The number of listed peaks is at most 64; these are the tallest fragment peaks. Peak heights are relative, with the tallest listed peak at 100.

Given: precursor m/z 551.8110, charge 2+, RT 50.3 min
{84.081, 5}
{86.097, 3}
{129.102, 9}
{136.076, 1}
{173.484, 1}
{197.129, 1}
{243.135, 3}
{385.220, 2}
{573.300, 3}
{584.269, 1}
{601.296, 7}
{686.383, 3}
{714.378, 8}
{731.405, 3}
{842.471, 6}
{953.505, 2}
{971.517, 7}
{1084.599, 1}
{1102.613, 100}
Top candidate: RLDSELKEL
How sure: very strong
Calculated mass: 1101.6030 Da
Share of listed intensity explained: 90%
Backbone bonds with an ion: 5 of 8
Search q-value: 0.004
Source protein: Golgin subfamily A member 3 (GOLGA3, Q08378)
Organism: Homo sapiens
Measured neutral mass: 1101.607 Da
Stretches of unproven order: R1-D3, S4-E5
Interpreted peaks: b3 at 385.22, b5 at 601.30, b6 at 714.38, b7 at 842.47, b8 at 971.52, y2-H2O at 243.14, b5-NH3 at 584.27, b8-H2O at 953.51, a5 at 573.30, a6 at 686.38, precursor at 1102.61, immonium K-NH3 at 84.08, immonium L/I at 86.10

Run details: The sample analysed here came from Homo sapiens. Conditions of this sample: run type: fraction series; strain: SK-N-MC expressing HLA-A*02:01; material: cells; health: Ewing sarcoma; treatment: untreated; extract: HLA class I peptides (bb7.2 immunoprecipitation); fraction: 9. The peptides were measured without protease digestion. Tandem mass spectra were obtained on Orbitrap Fusion.